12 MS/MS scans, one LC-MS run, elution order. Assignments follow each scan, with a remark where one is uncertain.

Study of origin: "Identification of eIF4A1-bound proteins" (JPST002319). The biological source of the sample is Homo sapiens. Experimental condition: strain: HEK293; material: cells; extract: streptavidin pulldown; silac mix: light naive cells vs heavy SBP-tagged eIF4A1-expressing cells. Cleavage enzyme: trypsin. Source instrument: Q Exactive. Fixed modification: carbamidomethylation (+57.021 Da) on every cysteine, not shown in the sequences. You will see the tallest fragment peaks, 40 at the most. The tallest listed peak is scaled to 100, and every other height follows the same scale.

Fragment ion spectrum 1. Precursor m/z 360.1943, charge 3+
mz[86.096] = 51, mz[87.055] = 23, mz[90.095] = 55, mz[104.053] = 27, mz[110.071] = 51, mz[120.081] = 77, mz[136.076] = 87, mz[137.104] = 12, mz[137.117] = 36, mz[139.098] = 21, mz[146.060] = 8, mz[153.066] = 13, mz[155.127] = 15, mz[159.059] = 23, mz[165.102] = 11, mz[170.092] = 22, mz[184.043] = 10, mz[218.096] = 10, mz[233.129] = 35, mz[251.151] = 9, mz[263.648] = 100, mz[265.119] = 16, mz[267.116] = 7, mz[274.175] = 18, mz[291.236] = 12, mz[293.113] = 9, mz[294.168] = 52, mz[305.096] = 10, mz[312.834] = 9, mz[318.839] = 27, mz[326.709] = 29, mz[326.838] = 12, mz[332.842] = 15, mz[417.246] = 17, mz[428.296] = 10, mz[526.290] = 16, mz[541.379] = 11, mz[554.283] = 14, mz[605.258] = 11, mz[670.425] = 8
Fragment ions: y1 = 155.13, y2 = 291.24, y3 = 428.30, y4 = 541.38, y5 = 670.43, y6++ = 417.25, y1-H2O = 137.12, y5-H2O++ = 326.71, a1 = 87.06, a2 = 218.10, imm L/I = 86.10, imm M = 104.05, imm H = 110.07, imm Y = 136.08
Best hit: NMYELHK[+8.0142]K[+8.0142]
Reliability: probable

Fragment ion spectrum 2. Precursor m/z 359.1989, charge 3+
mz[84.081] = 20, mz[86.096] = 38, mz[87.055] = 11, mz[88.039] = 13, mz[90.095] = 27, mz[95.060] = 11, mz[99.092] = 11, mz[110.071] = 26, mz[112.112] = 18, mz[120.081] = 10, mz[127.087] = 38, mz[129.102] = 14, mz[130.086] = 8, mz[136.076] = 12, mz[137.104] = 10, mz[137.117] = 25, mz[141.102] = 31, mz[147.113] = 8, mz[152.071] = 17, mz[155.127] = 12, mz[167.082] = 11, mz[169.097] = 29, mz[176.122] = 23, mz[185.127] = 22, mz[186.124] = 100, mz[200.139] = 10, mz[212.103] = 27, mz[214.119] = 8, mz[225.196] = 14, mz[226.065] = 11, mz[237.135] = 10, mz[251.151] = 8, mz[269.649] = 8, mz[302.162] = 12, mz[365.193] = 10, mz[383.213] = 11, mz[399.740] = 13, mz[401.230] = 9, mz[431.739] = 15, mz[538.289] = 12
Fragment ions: y1 = 155.13, y2 = 302.16, y3 = 401.23, y4++ = 269.65, y6++ = 383.21, y7++ = 431.74, b2 = 214.12, y1-H2O = 137.12, y7-CH4SO++ = 399.74, a1 = 87.06, a2 = 186.12, int. NLH = 365.19, imm L/I = 86.10, imm H = 110.07
Best hit: NVPNLHVM[+15.9949]K[+8.0142]
Reliability: probable

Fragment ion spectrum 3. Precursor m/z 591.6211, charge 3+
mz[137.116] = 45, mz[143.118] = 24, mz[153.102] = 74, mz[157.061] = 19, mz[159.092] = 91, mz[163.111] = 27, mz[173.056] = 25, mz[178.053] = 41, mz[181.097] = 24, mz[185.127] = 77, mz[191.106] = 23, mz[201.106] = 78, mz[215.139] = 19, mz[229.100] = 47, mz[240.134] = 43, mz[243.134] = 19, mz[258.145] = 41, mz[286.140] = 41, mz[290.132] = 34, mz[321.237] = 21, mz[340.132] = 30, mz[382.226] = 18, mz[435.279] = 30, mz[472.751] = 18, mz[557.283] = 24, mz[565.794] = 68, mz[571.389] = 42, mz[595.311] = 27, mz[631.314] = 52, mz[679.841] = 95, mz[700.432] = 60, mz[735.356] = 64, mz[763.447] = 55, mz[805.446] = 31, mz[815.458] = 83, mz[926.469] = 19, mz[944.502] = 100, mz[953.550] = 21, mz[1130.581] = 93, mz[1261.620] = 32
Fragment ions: y1 = 185.13, y2 = 321.24, y3 = 435.28, y4 = 571.39, y5 = 700.43, y6 = 815.46, y7 = 944.50, y7++ = 472.75, y8 = 1130.58, y8++ = 565.79, y9 = 1261.62, y9++ = 631.31, y10++ = 679.84, b2 = 173.06, b3 = 286.14, y8-NH3++ = 557.28, y11-H2O++ = 735.36, a3 = 258.15, int. PM-CO = 201.11, int. IE-CO = 215.14, int. PM = 229.10, int. IE = 243.13, imm W = 159.09
Best hit: DGIEPMWEDEK[+8.0142]NK[+8.0142]R[+10.0083]
Reliability: confident

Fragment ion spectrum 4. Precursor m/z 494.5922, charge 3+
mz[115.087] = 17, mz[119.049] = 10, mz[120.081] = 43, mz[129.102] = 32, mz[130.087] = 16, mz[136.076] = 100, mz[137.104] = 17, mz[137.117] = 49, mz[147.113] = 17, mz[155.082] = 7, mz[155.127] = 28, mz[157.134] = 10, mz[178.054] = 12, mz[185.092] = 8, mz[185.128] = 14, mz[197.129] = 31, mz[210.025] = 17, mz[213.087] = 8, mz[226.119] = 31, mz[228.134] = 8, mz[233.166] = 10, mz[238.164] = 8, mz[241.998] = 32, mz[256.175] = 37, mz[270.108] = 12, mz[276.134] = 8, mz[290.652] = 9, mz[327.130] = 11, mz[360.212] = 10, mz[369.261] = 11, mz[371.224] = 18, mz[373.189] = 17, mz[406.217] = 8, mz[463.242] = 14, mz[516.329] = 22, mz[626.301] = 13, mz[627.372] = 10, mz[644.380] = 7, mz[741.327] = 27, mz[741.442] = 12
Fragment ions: y1 = 155.13, y2 = 256.18, y3 = 369.26, y4 = 516.33, y5 = 644.38, y6 = 741.44, y6++ = 371.22, b4 = 406.22, b5 = 463.24, b6 = 626.30, b7 = 741.33, y1-H2O = 137.12, y2-H2O = 238.16, int. GP = 155.08, int. PD-CO = 185.09, int. PD = 213.09, int. PQ = 226.12, int. GPD = 270.11, int. QF = 276.13, int. GPDG = 327.13, int. PQF = 373.19, imm F = 120.08, imm Y = 136.08
Best hit: K[+8.0142]GPDGYDPQFITK[+8.0142]
Reliability: confident

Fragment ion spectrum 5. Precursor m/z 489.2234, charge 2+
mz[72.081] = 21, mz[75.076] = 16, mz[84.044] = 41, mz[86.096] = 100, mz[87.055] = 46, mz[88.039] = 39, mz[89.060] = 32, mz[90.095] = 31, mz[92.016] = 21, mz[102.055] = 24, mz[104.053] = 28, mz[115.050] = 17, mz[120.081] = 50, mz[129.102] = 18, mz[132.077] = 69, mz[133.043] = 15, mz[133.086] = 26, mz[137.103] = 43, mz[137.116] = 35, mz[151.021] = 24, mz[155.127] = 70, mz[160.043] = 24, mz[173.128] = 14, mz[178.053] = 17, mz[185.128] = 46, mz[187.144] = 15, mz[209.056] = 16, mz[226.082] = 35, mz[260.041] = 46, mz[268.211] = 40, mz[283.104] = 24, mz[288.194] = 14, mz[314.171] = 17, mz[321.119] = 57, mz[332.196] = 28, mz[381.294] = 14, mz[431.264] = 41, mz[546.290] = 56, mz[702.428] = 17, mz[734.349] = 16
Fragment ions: y1 = 185.13, y2 = 332.20, y3 = 431.26, y4 = 546.29, y6 = 734.35, b2-H2O = 226.08, b3-H2O = 283.10, a1 = 102.06, imm V = 72.08, imm E-H2O = 84.04, imm N = 87.06, imm D = 88.04, imm M = 104.05, imm F = 120.08
Best hit: ENGMDVFR[+10.0083]
Reliability: confident

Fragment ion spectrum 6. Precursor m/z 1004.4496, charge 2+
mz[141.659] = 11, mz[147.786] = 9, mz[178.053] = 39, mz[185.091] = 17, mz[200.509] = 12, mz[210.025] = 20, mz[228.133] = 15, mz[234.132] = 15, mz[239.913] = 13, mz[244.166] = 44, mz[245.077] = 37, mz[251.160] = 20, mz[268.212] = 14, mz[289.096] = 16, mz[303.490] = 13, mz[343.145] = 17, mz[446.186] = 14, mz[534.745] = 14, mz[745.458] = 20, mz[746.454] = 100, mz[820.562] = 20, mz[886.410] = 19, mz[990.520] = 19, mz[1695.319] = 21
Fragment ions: y2 = 268.21, y6 = 746.45, y8 = 990.52, b2 = 245.08, int. PMN = 343.15
Best hit: EDLNCQEEEDPMNK[+8.0142]LK[+8.0142]
Reliability: likely

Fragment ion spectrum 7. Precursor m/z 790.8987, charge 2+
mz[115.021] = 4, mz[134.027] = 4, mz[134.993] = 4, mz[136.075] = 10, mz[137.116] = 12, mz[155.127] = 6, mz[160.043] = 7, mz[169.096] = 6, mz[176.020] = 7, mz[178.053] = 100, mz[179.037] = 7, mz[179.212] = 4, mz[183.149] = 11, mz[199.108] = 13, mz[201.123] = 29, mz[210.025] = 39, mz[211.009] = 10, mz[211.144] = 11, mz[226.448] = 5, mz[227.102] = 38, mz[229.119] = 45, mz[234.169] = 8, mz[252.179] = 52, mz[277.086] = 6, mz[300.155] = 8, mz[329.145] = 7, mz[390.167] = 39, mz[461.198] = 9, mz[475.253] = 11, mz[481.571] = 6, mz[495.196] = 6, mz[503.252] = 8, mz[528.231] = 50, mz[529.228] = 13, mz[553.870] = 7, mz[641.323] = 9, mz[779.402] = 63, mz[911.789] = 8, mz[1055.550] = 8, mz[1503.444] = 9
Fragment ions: y1 = 155.13, y2 = 252.18, y7 = 779.40, y9 = 1055.55, y11++ = 641.32, b2 = 229.12, b3 = 300.16, y1-H2O = 137.12, y2-H2O = 234.17, a2 = 201.12, int. PEY = 390.17, int. PEYI = 503.25, int. PISDD = 528.23, imm Y = 136.08
Best hit: VEAPEYIPISDDPK[+8.0142]
Reliability: probable

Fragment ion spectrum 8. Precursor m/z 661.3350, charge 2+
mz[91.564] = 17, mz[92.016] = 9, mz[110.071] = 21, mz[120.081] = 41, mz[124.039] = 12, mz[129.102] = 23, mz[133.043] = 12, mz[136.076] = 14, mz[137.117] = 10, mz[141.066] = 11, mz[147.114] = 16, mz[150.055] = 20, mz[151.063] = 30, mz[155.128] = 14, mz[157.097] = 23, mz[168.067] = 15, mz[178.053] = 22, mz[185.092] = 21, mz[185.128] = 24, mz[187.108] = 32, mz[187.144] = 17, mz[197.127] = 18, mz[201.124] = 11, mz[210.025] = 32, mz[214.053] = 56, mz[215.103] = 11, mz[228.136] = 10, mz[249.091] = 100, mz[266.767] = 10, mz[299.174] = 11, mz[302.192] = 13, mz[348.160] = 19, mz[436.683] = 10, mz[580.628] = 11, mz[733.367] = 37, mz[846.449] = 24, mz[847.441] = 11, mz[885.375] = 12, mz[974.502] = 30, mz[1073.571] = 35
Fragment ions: y1 = 185.13, y6 = 733.37, y7 = 846.45, y8 = 974.50, y9 = 1073.57, b2 = 249.09, b3 = 348.16, b2-CH4SO = 185.09, imm F = 120.08, imm C(cam) = 133.04
Best hit: TM[+15.9949]VQLGICAFR[+10.0083]
Reliability: confident

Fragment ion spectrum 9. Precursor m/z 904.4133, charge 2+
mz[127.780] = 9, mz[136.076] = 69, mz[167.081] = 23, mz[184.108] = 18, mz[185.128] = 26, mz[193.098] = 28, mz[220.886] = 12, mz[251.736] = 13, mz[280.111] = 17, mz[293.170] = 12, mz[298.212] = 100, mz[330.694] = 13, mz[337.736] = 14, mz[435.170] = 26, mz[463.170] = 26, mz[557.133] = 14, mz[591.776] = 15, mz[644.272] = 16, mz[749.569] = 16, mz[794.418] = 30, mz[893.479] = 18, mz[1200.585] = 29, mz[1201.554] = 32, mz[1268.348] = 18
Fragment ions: y1 = 185.13, y2 = 298.21, y6 = 794.42, y7 = 893.48, y9 = 1200.59, b4-NH3 = 463.17, imm Y = 136.08
Best hit: QMGYQCFVSFFDLR[+10.0083]
Reliability: probable

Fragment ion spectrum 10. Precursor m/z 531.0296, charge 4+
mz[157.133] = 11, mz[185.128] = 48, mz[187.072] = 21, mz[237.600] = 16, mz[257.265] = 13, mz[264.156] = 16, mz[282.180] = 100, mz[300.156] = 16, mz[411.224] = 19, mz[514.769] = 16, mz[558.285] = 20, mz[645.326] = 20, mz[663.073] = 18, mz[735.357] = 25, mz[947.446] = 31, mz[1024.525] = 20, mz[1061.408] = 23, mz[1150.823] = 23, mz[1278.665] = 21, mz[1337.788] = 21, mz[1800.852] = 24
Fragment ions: y1 = 185.13, y2 = 282.18, y3 = 411.22, y4 = 558.29, y5 = 645.33, y9 = 947.45, int. DA = 187.07, int. DAL = 300.16
Best hit: GAVDALAAALAHISGASSFEPR[+10.0083]
Reliability: probable

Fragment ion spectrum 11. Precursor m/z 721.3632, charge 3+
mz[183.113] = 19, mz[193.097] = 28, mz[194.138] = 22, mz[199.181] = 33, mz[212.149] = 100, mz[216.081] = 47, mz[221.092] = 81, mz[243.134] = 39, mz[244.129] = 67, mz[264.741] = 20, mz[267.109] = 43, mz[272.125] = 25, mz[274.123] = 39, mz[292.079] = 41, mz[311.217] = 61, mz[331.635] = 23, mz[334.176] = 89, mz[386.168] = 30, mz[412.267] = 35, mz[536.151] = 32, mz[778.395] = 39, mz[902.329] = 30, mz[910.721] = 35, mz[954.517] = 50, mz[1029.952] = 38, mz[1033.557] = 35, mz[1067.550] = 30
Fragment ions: y2 = 212.15, y3 = 311.22, y4 = 412.27, y8 = 954.52, y13++ = 778.40, b2 = 221.09, b3 = 334.18, y2-H2O = 194.14, a2 = 193.10, int. EI = 243.13, int. HE = 267.11, int. IC = 274.12, int. CM = 292.08, int. CMED = 536.15
Best hit: YGIICMEDLIHEIYTVGK[+8.0142]
Reliability: probable

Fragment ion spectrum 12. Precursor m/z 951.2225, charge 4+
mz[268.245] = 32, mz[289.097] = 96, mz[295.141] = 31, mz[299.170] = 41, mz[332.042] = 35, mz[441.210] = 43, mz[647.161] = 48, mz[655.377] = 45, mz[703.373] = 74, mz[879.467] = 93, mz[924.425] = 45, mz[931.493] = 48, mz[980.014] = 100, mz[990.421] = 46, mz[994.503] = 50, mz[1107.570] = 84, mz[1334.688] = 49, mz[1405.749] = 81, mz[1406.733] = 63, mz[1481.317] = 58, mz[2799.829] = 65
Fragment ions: y2 = 299.17, y6 = 655.38, y8 = 879.47, y9 = 994.50, y10 = 1107.57, y12 = 1334.69, y13 = 1405.75, y13++ = 703.37, y17++ = 931.49, y18++ = 980.01, b9-H2O = 990.42, int. CQ = 289.10, int. PSQQ = 441.21
Best hit: EMAQYASNITSVLCQFPSQQIANILDSHAATLNR[+10.0083]
Reliability: probable